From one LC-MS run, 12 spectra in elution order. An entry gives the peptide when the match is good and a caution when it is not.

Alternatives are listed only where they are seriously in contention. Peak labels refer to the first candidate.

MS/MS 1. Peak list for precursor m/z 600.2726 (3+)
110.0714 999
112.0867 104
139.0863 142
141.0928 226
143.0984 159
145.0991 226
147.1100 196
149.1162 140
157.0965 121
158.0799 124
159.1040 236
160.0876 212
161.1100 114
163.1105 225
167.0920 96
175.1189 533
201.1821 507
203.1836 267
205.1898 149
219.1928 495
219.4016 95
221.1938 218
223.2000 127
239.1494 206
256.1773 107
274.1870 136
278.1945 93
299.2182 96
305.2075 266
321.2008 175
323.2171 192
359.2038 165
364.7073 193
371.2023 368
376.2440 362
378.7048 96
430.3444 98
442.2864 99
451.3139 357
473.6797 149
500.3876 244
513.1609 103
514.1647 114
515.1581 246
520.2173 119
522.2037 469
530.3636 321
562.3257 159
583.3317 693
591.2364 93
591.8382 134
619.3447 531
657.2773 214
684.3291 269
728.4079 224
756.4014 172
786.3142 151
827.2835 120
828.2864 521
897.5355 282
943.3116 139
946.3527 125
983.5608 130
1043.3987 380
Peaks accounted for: -
Likeliest peptide: unassigned

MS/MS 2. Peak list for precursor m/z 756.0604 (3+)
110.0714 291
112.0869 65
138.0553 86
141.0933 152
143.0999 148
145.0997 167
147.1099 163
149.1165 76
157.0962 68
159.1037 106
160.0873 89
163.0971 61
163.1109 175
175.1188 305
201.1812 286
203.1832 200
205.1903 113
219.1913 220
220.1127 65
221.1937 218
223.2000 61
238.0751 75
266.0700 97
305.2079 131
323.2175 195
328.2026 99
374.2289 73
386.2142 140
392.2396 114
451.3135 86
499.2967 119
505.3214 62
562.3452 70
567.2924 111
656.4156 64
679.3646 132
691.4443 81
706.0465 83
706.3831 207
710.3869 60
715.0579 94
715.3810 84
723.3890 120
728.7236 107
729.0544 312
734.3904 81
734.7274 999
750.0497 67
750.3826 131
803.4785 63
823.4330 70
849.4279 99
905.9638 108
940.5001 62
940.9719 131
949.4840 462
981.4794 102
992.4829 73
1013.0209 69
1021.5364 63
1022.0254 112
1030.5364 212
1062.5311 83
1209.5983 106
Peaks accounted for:
* 175.1188 = y1
* 110.0714 = Imm-H
* 750.3826 = prec-NH3+++
* 305.2079 = cleaved tag
* 499.2967 = y4
* 392.2396 = b1
* 328.2026 = y5++
* 562.3452 = b3
* 750.0497 = prec-H2O+++
* 112.0869 = Imm-R-NH3
* 803.4785 = b5
* 505.3214 = b2
Likeliest peptide: (itraq8)-SLGLQHEHEM(ox)ERPLNR, 65%; else (itraq8)-SLGLQH(ox)EHEMERPLNR, 5%; else (itraq8)-SLGLQHEH(ox)EMERPLNR, 5%; else anything else, 25%
These differ only in where the modification sits.

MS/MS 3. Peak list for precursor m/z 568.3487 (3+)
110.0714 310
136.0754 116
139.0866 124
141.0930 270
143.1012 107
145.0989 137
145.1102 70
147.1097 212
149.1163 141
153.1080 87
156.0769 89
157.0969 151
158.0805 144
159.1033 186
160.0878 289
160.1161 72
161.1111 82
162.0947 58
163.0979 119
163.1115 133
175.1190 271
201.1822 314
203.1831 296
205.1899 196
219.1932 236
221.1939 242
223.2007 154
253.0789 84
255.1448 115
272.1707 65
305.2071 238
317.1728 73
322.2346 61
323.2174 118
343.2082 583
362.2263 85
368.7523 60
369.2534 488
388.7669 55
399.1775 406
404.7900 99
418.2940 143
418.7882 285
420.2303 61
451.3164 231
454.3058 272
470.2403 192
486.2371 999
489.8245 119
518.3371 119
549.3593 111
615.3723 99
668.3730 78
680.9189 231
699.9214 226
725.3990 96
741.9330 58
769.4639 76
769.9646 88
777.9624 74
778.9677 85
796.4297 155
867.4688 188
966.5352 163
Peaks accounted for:
* 343.2082 = y3
* 369.2534 = b1++
* 418.7882 = b2++
* 454.3058 = b3++
* 175.1190 = y1
* 680.9189 = b8++
* 867.4688 = y9
* 966.5352 = y10
* 796.4297 = y8
* 518.3371 = b5++
* 489.8245 = b4++
* 255.1448 = y2-NH3
* 725.3990 = y7
* 668.3730 = y6
* 272.1707 = y2
Likeliest peptide: (itraq8)-K(itraq8)VAAGPLDAPR, 99%
Chemical formula: C62[13C]14H131N21[15N]2O20 | Calculated monoisotopic mass: 1702.0351 Da

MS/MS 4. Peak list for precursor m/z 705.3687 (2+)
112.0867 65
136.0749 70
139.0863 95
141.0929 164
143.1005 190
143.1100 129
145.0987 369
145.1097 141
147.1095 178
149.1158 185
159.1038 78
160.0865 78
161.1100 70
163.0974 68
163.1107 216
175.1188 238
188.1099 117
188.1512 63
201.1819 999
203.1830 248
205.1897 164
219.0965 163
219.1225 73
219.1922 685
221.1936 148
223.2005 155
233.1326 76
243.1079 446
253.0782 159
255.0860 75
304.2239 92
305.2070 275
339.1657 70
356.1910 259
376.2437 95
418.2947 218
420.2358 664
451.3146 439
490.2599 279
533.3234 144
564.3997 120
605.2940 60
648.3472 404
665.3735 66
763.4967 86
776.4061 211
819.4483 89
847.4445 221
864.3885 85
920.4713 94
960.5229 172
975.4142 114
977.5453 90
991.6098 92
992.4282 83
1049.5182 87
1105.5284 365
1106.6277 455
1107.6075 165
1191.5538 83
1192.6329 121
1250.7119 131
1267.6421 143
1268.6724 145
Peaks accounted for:
* 490.2599 = y4
* 175.1188 = y1
* 418.2947 = b1
* 975.4142 = y8-NH3
* 920.4713 = b5
* 1049.5182 = b6
* 864.3885 = y7
* 992.4282 = y8
* 112.0867 = Imm-R-NH3
* 605.2940 = y5
Likeliest peptide: (itraq8)-LQQMDEVSR, 85%; else anything else, 15%
Chemical formula: C51[13C]7H100N17[15N]O20S | Calculated monoisotopic mass: 1408.7287 Da

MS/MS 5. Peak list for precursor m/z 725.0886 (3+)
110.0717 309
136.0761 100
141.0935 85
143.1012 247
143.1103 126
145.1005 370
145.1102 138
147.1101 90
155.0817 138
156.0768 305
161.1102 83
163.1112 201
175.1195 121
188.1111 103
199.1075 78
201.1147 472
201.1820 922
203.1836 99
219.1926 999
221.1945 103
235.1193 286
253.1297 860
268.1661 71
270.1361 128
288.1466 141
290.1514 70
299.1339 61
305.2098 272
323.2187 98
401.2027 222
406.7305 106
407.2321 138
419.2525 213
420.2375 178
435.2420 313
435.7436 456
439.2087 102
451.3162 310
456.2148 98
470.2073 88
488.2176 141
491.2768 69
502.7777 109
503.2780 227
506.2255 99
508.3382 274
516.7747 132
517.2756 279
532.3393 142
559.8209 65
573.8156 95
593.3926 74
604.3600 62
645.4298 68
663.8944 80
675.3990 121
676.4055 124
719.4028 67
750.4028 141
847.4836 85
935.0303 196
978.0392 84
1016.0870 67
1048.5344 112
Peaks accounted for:
* 451.3162 = y1
* 305.2098 = cleaved tag
* 419.2525 = b1
* 532.3393 = b2
* 847.4836 = b5
* 663.8944 = y7++
* 593.3926 = y3
* 645.4298 = b3
Likeliest peptide: (itraq8)-NIISDAK(itraq8)DDAAK(itraq8), 65%; else anything else, 35%

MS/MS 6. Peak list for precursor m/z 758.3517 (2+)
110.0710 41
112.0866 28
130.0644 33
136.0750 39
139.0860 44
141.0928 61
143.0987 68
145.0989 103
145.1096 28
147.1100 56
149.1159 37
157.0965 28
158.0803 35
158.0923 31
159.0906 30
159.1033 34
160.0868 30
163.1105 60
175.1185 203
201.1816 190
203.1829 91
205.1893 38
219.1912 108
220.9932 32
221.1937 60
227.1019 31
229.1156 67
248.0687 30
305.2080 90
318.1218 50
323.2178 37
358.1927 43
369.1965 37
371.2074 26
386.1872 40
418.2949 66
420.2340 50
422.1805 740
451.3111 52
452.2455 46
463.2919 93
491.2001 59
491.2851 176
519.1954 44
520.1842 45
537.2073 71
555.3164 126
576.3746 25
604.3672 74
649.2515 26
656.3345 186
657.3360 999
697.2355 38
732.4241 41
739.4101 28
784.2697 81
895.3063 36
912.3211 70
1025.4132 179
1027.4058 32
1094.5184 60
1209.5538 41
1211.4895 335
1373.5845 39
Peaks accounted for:
* 422.1805 = y3
* 175.1185 = y1
* 1025.4132 = y8
* 491.2851 = b1
* 463.2919 = a1
* 784.2697 = y6
* 604.3672 = b2
* 537.2073 = y4
* 912.3211 = y7
* 1094.5184 = b6
* 318.1218 = y2-NH3
* 520.1842 = y4-NH3
* 519.1954 = y4-H2O
* 732.4241 = b3
* 697.2355 = y5
* 895.3063 = y7-NH3
* 158.0923 = y1-NH3
* 159.0906 = Imm-W
* 112.0866 = Imm-R-NH3
* 576.3746 = a2
Likeliest peptide: (itraq8)-WLQSC(cam)N(deam)SC(cam)R, 99%
Chemical formula: C55[13C]7H98N19[15N]O20S2 | Calculated monoisotopic mass: 1514.6913 Da

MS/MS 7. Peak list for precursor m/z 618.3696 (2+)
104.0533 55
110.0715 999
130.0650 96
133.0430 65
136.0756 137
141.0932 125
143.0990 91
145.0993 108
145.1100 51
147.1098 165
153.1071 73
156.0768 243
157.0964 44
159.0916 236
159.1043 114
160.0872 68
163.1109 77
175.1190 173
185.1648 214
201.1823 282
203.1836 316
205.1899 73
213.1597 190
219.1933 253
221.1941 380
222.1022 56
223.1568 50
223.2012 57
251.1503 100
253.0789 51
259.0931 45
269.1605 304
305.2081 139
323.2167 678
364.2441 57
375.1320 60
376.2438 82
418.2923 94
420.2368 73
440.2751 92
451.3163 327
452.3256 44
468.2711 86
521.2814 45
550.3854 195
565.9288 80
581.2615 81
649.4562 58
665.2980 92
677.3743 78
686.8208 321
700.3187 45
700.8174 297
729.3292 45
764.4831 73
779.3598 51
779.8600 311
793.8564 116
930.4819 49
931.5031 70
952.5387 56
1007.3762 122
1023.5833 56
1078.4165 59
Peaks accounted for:
* 451.3163 = y1
* 185.1648 = a2
* 550.3854 = y2
* 213.1597 = b2
* 764.4831 = y4
* 649.4562 = y3
* 952.5387 = y6
* 1023.5833 = y7
* 104.0533 = Imm-M
Likeliest peptide: VLAGMDVVK(itraq8), 90%
Chemical formula: C48[13C]7H98N13[15N]O15S | Calculated monoisotopic mass: 1234.7262 Da

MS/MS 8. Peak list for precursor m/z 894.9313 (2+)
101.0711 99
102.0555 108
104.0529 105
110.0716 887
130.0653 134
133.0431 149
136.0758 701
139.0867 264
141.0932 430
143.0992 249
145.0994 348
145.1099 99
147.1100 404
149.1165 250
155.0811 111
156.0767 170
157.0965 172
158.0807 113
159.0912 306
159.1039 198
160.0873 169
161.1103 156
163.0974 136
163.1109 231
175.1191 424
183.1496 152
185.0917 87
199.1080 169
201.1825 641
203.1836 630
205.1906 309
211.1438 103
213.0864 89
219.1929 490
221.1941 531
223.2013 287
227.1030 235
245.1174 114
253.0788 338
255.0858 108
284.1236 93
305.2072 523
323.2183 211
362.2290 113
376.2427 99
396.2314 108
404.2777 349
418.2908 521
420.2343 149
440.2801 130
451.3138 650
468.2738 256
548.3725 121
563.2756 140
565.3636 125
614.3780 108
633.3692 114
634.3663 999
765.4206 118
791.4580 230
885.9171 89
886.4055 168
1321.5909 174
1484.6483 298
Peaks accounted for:
* 136.0758 = Imm-Y
* 175.1191 = y1
* 159.0912 = Imm-W
* 468.2738 = b1
* 1321.5909 = y11
* 886.4055 = prec-NH3++
* 563.2756 = y4
* 440.2801 = a1
* 765.4206 = b4-H2O
* 102.0555 = Imm-E
* 104.0529 = Imm-M
* 885.9171 = prec-H2O++
Likeliest peptide: (itraq8)-YSEVNEAEAWMR, 25%; else anything else, 75%

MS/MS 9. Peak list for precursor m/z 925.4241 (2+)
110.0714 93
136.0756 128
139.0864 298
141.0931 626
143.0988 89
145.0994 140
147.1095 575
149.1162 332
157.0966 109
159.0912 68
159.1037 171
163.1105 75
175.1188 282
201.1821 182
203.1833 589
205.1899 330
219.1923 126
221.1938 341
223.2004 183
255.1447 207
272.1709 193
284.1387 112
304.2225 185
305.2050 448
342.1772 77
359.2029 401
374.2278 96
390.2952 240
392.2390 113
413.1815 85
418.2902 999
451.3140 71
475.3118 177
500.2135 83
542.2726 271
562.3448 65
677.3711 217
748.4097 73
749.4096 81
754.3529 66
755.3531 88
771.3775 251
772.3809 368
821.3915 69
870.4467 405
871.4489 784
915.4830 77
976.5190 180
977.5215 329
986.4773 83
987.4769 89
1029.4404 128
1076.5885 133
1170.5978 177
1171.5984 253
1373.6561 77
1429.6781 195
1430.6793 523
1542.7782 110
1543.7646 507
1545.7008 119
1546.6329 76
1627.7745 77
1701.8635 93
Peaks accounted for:
* 175.1188 = y1
* 542.2726 = y4
* 1029.4404 = y8
* 136.0756 = Imm-Y
* 392.2390 = b1
* 413.1815 = y7-H2O++
* 159.0912 = Imm-W
Likeliest peptide: (itraq8)-SWGADWGEDGYFR, 55%; else anything else, 45%

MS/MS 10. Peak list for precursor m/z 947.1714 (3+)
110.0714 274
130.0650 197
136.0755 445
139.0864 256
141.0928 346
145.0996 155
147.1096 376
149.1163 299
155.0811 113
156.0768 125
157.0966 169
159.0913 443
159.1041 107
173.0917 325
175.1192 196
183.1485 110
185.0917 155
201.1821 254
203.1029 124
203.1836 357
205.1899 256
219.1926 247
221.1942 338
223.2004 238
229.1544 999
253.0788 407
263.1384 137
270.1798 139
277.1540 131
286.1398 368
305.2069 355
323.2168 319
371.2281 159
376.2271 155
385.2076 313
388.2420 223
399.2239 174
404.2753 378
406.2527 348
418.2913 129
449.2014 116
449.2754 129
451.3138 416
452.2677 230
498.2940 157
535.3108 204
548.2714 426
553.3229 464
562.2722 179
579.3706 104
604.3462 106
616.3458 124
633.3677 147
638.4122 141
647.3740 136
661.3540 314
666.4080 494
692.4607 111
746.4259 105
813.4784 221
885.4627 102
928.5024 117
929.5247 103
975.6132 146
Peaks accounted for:
* 229.1544 = y2
* 404.2753 = b1
* 110.0714 = Imm-H
* 449.2754 = b6++
Likeliest peptide: (itraq8)-VGHTVVVVDNC(cam)VNATAGETQAALPL, 55%; else (itraq8)-GRELPLWC(cam)GSTVHRQWLWPR as its M+1 isotope, 15%; else anything else, 30%
Another sequence also explains some of the peaks.

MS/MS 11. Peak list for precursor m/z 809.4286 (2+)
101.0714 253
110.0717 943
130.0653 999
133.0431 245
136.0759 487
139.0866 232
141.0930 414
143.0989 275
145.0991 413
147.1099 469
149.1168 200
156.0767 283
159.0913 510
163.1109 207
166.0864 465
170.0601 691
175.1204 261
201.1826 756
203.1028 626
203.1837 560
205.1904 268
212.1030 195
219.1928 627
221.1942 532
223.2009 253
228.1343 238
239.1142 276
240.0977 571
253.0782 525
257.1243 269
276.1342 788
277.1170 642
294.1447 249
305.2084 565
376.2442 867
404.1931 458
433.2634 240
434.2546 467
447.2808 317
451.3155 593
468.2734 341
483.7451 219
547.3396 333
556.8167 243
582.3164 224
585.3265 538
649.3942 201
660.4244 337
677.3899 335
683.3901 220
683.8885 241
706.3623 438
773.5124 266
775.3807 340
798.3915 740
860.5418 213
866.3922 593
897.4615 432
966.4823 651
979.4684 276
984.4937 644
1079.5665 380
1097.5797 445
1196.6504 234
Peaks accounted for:
* 276.1342 = y2-H2O
* 798.3915 = b4
* 966.4823 = b6-H2O
* 984.4937 = b6
* 277.1170 = y2-NH3
* 136.0759 = Imm-Y
* 166.0864 = y1
* 404.1931 = y3-H2O
* 1097.5797 = b7
* 897.4615 = b5
* 1079.5665 = b7-H2O
* 468.2734 = b1
* 101.0714 = Imm-Q
* 294.1447 = y2
* 1196.6504 = b8
* 582.3164 = b2
Likeliest peptide: (itraq8)-YNSEVSLVQQF, 99%
Chemical formula: C66[13C]7H112N17[15N]O23 | Calculated monoisotopic mass: 1616.8353 Da

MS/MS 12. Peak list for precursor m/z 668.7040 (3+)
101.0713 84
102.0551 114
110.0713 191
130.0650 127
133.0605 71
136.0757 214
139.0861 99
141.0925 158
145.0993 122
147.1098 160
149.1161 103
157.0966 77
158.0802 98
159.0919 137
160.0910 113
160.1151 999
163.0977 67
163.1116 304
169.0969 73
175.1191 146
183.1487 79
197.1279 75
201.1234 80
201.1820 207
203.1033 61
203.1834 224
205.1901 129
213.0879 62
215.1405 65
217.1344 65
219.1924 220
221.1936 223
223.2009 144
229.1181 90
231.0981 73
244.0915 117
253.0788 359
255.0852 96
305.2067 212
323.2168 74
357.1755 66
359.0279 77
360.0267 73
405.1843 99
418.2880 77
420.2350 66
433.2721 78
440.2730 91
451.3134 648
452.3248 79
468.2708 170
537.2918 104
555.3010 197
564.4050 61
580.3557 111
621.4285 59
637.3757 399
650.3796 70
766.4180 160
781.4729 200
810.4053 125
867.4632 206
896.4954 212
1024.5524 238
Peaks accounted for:
* 451.3134 = y1
* 637.3757 = y3
* 1024.5524 = b6
* 136.0757 = Imm-Y
* 896.4954 = b5
* 867.4632 = y5
* 781.4729 = b4
* 555.3010 = b2
* 468.2708 = b1
* 766.4180 = y4
* 102.0551 = Imm-E
* 580.3557 = y2
* 537.2918 = b2-H2O
* 440.2730 = a1
* 101.0713 = Imm-Q
* 650.3796 = b3-H2O
* 357.1755 = internal LDQ
Likeliest peptide: (itraq8)-YSILDQLTEGEK(itraq8), 99%
Chemical formula: C75[13C]14H146N20[15N]2O29 | Calculated monoisotopic mass: 2003.1036 Da

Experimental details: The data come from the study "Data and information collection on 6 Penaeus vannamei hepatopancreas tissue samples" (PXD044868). Sample: Penaeus vannamei. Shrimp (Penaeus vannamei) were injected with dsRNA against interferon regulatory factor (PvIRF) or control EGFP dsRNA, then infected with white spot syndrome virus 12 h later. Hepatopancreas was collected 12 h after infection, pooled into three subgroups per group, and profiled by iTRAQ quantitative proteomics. The sample: material: hepatopancreas; treatment: white spot syndrome virus infection; time: 12 h post infection. The protein sample was treated with trypsin for digestion. Acquisition instrument: Q Exactive HF.